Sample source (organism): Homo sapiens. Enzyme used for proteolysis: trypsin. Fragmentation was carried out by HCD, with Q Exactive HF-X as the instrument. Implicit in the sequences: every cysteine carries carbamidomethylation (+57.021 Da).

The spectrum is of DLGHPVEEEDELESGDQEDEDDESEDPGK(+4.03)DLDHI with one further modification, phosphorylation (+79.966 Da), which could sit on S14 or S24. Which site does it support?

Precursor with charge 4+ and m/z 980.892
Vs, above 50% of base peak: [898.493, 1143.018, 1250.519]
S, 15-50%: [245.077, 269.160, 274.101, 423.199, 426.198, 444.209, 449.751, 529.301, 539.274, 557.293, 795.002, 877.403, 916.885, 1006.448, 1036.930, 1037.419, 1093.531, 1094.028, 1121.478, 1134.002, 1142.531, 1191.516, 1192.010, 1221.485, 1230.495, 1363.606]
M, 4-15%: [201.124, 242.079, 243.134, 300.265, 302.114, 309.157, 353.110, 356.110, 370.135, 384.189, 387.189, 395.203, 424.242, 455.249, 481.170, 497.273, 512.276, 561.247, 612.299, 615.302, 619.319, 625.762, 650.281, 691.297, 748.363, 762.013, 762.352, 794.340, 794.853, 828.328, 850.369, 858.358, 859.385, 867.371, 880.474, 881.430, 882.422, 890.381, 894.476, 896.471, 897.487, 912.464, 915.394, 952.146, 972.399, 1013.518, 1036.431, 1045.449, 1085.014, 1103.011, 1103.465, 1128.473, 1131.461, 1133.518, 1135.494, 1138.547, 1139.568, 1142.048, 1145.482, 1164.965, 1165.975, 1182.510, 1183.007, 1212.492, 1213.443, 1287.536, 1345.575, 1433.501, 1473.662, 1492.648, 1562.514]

Modified at S14: DLGHPVEEEDELES(+79.97)GDQEDEDDESEDPGK(+4.03)DLDHI. On the basis of y16++ at 916.885, y18++ at 1045.449 and y20++ at 1131.461, the site that fits is S14, not S24.

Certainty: 0.99
Explained peaks:
- 269.160: y2+
- 384.189: y3+
- 497.273: y4+
- 612.299: y5+
- 898.493: y8+
- 449.751: y8++
- 1013.518: y9+
- 615.302: y11++
- 1473.662: y13+
- 794.853: y14++
- 916.885: y16++
- 1045.449: y18++
- 1131.461: y20++
- 1212.492: y31+++
- 423.199: b4+
- 619.319: b6+
- 748.363: b7+
- 877.403: b8+
- 1006.448: b9+
- 1121.478: b10+
- 561.247: b10++
- 1250.519: b11+
- 625.762: b11++
- 1363.606: b12+
- 1492.648: b13+
- 880.474: y8-H2O+
- 850.369: y15-H2O++
- 972.399: y17-H2O++
- 1036.431: y18-H2O++
- 1036.930: y18-NH3++
- 1165.975: y21-H3PO4++
- 1230.495: y22-H3PO4++
- 1103.465: b10-H2O+
- 867.371: b16-H3PO4++
- 201.124: a2+
- 395.203: a4+
- 243.134: internal EL
- 245.077: internal ED